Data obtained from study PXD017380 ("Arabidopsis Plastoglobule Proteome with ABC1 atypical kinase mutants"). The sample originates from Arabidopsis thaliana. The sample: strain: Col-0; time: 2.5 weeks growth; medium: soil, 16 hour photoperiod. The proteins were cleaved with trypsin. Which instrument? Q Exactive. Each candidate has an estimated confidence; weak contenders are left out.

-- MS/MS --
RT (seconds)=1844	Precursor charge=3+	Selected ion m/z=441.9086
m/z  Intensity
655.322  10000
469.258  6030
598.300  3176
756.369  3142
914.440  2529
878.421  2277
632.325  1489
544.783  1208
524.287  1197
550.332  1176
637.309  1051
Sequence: AKPLGTTGEFFR
Estimated probability: 0.90
Monoisotopic mass: 1322.6983 Da; Mass error: +4.3 ppm; Matched intensity: 81%; Cleavages seen: 5 of 11
Peak labels: 655.322 y5; 469.258 y3; 598.300 y4; 756.369 y6; 914.440 y8; 550.332 b6-H2O; 637.309 y5-H2O